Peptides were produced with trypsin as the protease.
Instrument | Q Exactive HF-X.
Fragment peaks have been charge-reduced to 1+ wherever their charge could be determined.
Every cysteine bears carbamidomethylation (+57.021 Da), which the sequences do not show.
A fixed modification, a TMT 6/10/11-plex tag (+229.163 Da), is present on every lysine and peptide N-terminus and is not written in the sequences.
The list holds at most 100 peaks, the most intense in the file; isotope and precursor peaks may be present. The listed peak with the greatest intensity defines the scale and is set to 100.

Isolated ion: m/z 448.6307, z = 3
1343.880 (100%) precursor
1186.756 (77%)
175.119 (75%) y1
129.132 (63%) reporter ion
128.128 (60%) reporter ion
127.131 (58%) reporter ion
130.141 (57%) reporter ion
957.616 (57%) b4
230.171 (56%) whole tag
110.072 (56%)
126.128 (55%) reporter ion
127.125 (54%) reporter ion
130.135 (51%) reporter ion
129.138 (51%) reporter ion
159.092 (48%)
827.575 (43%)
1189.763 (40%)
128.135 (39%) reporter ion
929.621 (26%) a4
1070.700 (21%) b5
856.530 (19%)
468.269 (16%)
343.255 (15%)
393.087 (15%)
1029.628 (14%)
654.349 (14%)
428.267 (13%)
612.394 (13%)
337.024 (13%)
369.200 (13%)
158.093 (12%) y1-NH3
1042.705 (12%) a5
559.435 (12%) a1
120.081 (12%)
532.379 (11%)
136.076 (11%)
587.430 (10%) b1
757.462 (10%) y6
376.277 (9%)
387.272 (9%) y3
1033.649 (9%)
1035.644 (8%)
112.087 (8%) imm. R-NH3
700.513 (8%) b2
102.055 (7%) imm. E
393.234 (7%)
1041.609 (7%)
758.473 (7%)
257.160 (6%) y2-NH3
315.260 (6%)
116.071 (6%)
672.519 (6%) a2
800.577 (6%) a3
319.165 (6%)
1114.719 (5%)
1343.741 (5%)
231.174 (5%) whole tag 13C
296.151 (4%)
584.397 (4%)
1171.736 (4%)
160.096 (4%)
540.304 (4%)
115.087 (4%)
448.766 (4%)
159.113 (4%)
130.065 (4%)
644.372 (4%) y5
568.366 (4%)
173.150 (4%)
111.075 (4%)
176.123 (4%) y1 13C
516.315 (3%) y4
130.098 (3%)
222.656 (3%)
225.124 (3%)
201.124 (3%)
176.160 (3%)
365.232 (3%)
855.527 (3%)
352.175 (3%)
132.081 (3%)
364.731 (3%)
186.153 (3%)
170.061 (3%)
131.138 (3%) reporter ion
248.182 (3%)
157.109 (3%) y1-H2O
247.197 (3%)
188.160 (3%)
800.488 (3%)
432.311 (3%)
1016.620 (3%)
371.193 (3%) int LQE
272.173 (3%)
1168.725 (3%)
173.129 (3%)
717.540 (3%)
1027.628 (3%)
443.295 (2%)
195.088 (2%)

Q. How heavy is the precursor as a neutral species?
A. 1342.870 Da, where the mass equals 3 times (m/z − 1.00728).

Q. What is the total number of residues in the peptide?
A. Residue count: 7.

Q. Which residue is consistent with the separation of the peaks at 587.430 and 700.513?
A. Measured gap 113.083 versus residue mass 113.084: a match to leucine or isoleucine (L/I).

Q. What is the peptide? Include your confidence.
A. KLQELVR 99%

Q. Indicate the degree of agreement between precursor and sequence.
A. The calculated m/z comes out at 448.6307, for an error of 0.0 ppm.

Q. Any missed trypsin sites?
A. Total missed: 1 (after K1).